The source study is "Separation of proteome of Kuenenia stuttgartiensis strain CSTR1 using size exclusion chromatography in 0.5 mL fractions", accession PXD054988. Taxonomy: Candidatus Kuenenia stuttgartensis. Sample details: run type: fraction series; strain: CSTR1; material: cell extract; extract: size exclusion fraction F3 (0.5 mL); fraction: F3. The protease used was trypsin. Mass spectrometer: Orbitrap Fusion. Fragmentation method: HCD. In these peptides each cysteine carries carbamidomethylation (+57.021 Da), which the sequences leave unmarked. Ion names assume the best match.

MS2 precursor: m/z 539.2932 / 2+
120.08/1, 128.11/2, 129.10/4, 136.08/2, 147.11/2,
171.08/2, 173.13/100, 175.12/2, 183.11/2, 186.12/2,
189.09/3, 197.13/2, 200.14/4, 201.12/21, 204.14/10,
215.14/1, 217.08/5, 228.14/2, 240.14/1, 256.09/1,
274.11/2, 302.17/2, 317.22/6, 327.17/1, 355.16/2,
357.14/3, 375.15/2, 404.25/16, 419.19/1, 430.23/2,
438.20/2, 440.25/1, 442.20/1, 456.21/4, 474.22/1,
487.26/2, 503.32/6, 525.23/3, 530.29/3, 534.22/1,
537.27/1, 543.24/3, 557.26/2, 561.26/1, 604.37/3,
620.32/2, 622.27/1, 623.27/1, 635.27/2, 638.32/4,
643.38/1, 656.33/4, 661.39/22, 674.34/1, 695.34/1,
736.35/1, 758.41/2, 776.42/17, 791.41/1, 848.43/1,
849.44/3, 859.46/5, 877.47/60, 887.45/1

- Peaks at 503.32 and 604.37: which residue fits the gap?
  It works out to 101.05, which fits threonine (T) (residue mass 101.05).

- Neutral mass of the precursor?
  Result 1076.572 Da; calc: (m/z − 1.00728) × 2.

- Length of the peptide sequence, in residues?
  11 residues.

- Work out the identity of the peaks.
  {"y1": 147.11, "y2": 204.14, "y3": 317.22, "y4": 404.25, "y5": 503.32, "y6": 604.37, "y7": 661.39, "y8": 776.42, "y9": 877.47, "b2": 201.12, "b3": 302.17, "b5": 474.22, "b7": 674.34, "y1-H2O": 129.10, "y2-H2O": 186.12, "y7-H2O": 643.38, "y8-H2O": 758.41, "y9-H2O": 859.46, "y9-H2O++": 430.23, "y10-NH3++": 487.26, "b2-H2O": 183.11, "b5-H2O": 456.21, "b6-H2O": 557.26, "b7-H2O": 656.33, "a2": 173.13, "precursor-H2O++": 530.29, "internal-TN[Deamidated]-CO": 189.09, "internal-IT-H2O": 197.13, "internal-IT": 215.14, "internal-TN[Deamidated]": 217.08, "internal-TN[Deamidated]G-H2O": 256.09, "internal-TN[Deamidated]G": 274.11, "internal-TN[Deamidated]GT": 375.15}

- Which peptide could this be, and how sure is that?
  1. SITN[Deamidated]GTVSIGK - 0.99